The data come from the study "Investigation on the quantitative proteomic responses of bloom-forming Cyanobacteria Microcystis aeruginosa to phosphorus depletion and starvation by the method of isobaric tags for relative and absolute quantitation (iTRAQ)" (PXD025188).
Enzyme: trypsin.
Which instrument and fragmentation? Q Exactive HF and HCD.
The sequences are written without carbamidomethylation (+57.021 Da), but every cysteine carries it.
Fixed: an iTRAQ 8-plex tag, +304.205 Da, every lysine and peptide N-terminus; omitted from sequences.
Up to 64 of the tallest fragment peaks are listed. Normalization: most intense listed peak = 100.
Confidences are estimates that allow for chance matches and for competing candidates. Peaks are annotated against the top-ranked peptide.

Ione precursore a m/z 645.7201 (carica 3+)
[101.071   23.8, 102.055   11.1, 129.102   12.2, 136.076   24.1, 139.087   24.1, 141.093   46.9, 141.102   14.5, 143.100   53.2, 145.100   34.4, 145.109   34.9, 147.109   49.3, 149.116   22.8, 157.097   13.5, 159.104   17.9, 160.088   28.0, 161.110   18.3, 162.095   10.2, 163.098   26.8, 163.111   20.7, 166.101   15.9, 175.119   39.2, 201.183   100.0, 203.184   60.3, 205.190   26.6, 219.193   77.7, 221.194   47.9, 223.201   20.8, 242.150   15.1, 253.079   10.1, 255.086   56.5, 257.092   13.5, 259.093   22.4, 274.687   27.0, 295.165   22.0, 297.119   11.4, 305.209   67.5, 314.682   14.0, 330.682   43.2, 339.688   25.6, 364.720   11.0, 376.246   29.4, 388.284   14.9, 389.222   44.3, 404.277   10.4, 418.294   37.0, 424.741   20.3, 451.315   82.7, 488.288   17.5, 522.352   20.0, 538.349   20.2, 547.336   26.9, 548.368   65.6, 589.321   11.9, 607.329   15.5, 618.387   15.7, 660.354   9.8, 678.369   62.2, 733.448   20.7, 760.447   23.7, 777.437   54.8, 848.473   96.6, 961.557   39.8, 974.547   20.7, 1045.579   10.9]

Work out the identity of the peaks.
ion	m/z
y2	548.37
y2^2+	274.69
y4	733.45
b3	607.33
b4	678.37
b5	777.44
b6	848.47
b7	961.56
b3-H2O	589.32
b4-H2O	660.35
internal AVA	242.15
internal GQK	618.39
imm. Q	101.07
whole tag	305.21

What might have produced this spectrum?
SQSAVALIQGQKP - very strong, 99%